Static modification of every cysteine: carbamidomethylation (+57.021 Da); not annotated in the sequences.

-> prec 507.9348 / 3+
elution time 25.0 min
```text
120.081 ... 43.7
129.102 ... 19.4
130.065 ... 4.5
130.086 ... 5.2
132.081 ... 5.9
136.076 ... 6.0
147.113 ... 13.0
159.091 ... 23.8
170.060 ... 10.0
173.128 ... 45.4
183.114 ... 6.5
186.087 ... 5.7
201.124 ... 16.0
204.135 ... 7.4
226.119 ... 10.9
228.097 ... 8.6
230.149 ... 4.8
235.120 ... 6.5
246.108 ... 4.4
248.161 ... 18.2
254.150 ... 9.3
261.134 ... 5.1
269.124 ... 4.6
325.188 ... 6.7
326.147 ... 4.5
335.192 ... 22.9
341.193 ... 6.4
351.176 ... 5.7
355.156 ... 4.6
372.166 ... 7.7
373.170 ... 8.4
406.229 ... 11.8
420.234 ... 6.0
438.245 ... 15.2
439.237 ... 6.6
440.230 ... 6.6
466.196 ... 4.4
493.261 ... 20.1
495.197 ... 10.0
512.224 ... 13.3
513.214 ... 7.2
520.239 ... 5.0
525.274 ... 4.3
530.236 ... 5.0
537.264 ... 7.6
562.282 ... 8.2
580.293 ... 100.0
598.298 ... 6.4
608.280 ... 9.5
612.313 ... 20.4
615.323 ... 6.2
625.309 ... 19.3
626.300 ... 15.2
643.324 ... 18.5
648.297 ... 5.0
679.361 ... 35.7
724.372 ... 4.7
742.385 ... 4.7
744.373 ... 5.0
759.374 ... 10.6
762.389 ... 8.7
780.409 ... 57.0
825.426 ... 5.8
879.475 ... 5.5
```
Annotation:
y1-H2O	129.102
y1-NH3	130.086
y1	147.113
imm W	159.091
internal VT-CO	173.128
internal VT-H2O	183.114
internal GQ	186.087
internal VT	201.124
internal SSA-H2O	228.097
y2-H2O	230.149
internal SSA	246.108
y2	248.161
y3	335.192
b3	372.166
y4	406.229
y5	493.261
b5-H2O	512.224
b5-NH3	513.214
b5	530.236
y6-H2O	562.282
y6	580.293
a6	615.323
b6-H2O	625.309
b6	643.324
y7	679.361
b7-H2O	724.372
b7	742.385
y8	780.409
b8-H2O	825.426
y9	879.475
Best candidate: WGQGTLVTVSSASTK - near certain
Modifications: none
Elemental formula: C66H108N18O23
Calculated monoisotopic mass: 1520.7835 Da
Precursor mass error: -0.6 ppm
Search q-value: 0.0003
From protein: Immunoglobulin gamma-1 heavy chain (P0DOX5)
Location: 109-123
Protein's organism: Homo sapiens
Observed mass: 1520.783 Da
Termini: one end was not made by the enzyme
Stretches of unproven order: W1-Q3, G4-T5

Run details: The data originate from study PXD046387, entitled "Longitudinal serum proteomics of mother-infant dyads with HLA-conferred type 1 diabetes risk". The sample was obtained from Homo sapiens. Sample details: material: cord blood serum; clinical group: HLA-conferred type 1 diabetes risk; time: birth. Proteolytic enzyme: trypsin. Instrument used: Q Exactive HF. Fragmentation used: HCD.